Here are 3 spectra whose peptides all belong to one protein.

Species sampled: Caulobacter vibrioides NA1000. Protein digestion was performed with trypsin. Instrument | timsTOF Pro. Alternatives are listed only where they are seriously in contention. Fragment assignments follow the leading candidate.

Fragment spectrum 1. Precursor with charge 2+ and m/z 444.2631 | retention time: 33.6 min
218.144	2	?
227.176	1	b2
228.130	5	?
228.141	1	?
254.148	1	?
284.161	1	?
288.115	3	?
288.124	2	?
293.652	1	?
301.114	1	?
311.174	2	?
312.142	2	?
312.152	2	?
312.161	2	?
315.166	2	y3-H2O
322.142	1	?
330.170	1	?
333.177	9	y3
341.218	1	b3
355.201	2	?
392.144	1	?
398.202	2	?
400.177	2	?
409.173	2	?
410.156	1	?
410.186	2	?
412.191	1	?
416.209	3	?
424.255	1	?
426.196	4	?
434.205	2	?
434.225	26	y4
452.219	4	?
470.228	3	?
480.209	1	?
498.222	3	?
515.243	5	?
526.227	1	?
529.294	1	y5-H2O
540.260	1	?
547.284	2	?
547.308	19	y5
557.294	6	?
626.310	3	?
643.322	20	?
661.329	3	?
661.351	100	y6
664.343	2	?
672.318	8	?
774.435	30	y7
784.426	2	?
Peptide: LINLTDAK
Assignment confidence: almost certain, 99%

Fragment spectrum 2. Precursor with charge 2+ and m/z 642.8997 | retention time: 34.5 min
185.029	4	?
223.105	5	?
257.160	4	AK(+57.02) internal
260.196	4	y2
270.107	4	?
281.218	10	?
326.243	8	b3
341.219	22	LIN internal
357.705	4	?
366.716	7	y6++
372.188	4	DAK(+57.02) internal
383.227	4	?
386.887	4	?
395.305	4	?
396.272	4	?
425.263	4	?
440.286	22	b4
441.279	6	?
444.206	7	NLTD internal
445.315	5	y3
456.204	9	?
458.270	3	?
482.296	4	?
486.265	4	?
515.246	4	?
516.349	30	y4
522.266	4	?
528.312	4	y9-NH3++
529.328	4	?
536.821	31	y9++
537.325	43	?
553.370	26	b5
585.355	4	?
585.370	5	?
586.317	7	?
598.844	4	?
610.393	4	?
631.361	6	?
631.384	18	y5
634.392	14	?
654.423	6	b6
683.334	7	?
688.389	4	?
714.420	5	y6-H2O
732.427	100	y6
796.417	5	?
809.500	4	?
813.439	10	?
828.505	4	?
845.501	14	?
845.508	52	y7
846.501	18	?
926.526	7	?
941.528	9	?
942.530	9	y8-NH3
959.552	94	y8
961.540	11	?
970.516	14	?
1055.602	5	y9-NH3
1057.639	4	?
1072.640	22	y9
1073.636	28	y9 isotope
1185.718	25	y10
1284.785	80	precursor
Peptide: VLINLTDAK(+57.02)IK
Assignment confidence: highly likely, 90%

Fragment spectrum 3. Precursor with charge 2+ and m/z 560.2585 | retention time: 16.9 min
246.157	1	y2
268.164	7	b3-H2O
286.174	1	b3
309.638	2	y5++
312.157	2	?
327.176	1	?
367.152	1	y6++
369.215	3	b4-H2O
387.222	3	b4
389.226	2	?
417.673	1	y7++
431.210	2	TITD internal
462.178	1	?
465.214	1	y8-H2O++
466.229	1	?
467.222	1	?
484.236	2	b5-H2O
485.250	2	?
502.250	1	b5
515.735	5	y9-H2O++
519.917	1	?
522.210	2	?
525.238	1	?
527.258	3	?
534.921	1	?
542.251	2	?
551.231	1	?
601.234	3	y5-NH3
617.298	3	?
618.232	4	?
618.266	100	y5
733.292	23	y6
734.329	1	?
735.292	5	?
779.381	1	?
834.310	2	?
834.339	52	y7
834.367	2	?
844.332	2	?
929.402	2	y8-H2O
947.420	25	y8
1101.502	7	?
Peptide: ATITDPC(+57.02)DAR
Assignment confidence: almost certain, 99%

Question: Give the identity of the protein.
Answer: TonB-dependent outer membrane receptor ChvT (chvT, A0A0H3CCA6).

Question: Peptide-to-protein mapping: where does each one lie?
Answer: ATITDPCDAR (772-781), VLINLTDAKIK (782-792), LINLTDAK (783-790).

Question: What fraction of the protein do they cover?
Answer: 2%, that is 21 of 1093 residues.